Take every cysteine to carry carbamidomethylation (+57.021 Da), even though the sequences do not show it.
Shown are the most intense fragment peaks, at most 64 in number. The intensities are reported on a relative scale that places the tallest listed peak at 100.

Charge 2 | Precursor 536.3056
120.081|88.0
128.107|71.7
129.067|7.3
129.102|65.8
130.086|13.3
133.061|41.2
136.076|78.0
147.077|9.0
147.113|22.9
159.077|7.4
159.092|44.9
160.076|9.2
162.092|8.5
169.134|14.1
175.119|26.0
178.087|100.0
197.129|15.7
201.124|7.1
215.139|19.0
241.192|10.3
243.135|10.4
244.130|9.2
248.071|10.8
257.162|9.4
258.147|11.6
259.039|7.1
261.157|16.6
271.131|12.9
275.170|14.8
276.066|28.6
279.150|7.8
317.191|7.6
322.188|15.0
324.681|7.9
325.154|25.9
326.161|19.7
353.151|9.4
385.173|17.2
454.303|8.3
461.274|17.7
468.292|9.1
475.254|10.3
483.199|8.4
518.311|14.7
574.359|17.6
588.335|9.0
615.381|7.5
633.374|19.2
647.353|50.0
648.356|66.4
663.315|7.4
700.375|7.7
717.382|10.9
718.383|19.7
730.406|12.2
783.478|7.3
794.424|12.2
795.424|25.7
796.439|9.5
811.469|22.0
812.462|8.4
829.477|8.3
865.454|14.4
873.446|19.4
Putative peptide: (+42.01)-LDNIISLNK
Match confidence: 0.70
Next best: another sequence or form (0.30)
Measured neutral mass: 1070.597 Da
Identified fragments:
120.081|88.0 = unknown
128.107|71.7 = a1
129.067|7.3 = unknown
129.102|65.8 = y1-H2O
130.086|13.3 = y1-NH3
133.061|41.2 = unknown
136.076|78.0 = unknown
147.077|9.0 = unknown
147.113|22.9 = y1
159.077|7.4 = unknown
159.092|44.9 = unknown
160.076|9.2 = unknown
162.092|8.5 = unknown
169.134|14.1 = unknown
175.119|26.0 = unknown
178.087|100.0 = unknown
197.129|15.7 = unknown
201.124|7.1 = unknown
215.139|19.0 = unknown
241.192|10.3 = unknown
243.135|10.4 = a2
244.130|9.2 = y2-NH3
248.071|10.8 = unknown
257.162|9.4 = unknown
258.147|11.6 = unknown
259.039|7.1 = unknown
261.157|16.6 = y2
271.131|12.9 = b2
275.170|14.8 = unknown
276.066|28.6 = unknown
279.150|7.8 = unknown
317.191|7.6 = unknown
322.188|15.0 = unknown
324.681|7.9 = unknown
325.154|25.9 = unknown
326.161|19.7 = unknown
353.151|9.4 = unknown
385.173|17.2 = b3
454.303|8.3 = unknown
461.274|17.7 = y4
468.292|9.1 = unknown
475.254|10.3 = unknown
483.199|8.4 = unknown
518.311|14.7 = unknown
574.359|17.6 = y5
588.335|9.0 = unknown
615.381|7.5 = unknown
633.374|19.2 = unknown
647.353|50.0 = unknown
648.356|66.4 = unknown
663.315|7.4 = unknown
700.375|7.7 = unknown
717.382|10.9 = unknown
718.383|19.7 = unknown
730.406|12.2 = unknown
783.478|7.3 = y7-H2O
794.424|12.2 = unknown
795.424|25.7 = unknown
796.439|9.5 = unknown
811.469|22.0 = unknown
812.462|8.4 = unknown
829.477|8.3 = unknown
865.454|14.4 = unknown
873.446|19.4 = unknown

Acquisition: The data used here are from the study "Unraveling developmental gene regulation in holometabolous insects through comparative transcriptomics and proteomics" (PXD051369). The sample material stems from Bombyx mori. The sample: material: whole animal; time: pupa, day 3 post-pupation; stage: pupa. The digesting enzyme was trypsin. MS2 spectra: HCD, acquired on Orbitrap Exploris 480.